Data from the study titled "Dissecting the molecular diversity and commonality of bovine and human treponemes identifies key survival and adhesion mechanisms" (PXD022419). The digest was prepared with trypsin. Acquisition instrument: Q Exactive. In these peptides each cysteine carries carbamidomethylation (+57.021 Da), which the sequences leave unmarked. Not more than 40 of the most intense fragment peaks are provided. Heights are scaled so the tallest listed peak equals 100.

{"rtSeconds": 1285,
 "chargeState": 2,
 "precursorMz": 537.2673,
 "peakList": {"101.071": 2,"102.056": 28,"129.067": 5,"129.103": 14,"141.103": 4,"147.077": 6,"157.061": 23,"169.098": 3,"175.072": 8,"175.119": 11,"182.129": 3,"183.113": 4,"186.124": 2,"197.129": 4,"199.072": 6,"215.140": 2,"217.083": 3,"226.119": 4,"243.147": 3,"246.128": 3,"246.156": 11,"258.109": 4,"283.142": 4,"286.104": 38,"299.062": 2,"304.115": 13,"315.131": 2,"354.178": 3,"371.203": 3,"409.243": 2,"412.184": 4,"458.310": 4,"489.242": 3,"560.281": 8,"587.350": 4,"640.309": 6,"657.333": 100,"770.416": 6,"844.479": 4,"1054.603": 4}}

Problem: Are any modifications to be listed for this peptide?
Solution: Nope.

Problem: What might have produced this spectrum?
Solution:
1. SSEIPANEAR (very high, 99%)

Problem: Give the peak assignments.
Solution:
m/z 175.119: y1
m/z 246.156: y2
m/z 489.242: y4
m/z 560.281: y5
m/z 657.333: y6
m/z 770.416: y7
m/z 175.072: b2
m/z 304.115: b3
m/z 640.309: y6-NH3
m/z 157.061: b2-H2O
m/z 286.104: b3-H2O
m/z 147.077: a2
m/z 141.103: internal PA-CO
m/z 169.098: internal PA
m/z 199.072: internal SE-H2O
m/z 217.083: internal SE
m/z 283.142: internal PAN
m/z 315.131: internal ANE
m/z 412.184: internal PANE
m/z 102.056: imm. E

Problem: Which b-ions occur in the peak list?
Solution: b2 and b3.

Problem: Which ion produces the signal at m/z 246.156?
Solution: m/z 246.156: y2, the last 2 residues (AR), charge 1+.

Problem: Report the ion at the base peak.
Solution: The ion y6 gives the peak at m/z 657.333; it corresponds to the last 6 residues (PANEAR), charge 1+.